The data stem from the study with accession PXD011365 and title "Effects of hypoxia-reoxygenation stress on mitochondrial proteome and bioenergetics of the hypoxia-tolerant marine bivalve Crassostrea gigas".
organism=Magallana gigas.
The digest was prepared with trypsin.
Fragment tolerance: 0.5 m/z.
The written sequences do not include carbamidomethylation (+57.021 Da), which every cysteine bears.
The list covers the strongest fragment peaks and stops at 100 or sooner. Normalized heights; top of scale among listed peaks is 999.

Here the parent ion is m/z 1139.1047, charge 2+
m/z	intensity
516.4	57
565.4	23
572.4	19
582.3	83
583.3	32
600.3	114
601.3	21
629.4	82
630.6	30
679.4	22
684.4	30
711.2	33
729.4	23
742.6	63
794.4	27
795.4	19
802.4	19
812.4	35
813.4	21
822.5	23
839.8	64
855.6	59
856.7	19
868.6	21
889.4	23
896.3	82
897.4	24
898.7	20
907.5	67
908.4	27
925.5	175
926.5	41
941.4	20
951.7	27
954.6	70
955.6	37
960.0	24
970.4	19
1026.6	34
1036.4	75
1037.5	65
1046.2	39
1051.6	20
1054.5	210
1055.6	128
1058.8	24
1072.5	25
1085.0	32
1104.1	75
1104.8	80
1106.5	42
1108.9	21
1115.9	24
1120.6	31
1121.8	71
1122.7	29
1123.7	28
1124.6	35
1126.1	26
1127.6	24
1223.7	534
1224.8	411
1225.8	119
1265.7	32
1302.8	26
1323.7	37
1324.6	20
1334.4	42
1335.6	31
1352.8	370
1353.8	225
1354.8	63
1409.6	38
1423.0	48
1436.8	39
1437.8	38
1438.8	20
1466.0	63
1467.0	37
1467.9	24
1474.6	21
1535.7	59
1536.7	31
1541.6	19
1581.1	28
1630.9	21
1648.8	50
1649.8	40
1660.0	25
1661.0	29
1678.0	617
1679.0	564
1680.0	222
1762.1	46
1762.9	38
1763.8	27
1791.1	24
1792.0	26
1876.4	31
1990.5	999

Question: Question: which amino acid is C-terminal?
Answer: Lysine, i.e. K.

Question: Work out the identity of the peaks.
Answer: y15 1678.0; y15 13C 1679.0; y11 1223.7; y11 13C 1224.8; y12 1352.8; y12 13C 1353.8; b10 1054.5; b9 925.5; b10 13C 1055.6; b6 600.3; b6-18 582.3; y16^2 896.3; y5 629.4; b10-18 1036.4; y8 954.6; b9-18 907.5; y13 1466.0; y6 742.6; b15 1535.7; y7 855.6; y4 516.4; b16 1648.8; b9 13C 926.5; b16 13C 1649.8; y13 13C 1467.0; y8 13C 955.6; b13 1323.7; b8 812.4; b15 13C 1536.7; y5 13C 630.6; y15-17 1661.0; b8-18 794.4; y16 13C 1792.0; y15-18 1660.0; y17^2 960.0; y16 1791.1; b7-18 679.4; b6 13C 601.3; b16-18 1630.9; b8 13C 813.4; b13 13C 1324.6; y9-18 1051.6; y7 13C 856.7

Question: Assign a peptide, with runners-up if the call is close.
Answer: GEGDQLPDIEPGDVIIILQQK
ID confidence: 0.99
Also possible: none found

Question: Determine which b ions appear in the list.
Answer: b6, b8, b9, b10, b13, b15 and b16.

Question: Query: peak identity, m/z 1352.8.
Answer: The ion y12 accounts for m/z 1352.8: the last 12 residues (EPGDVIIILQQK), charge 1+.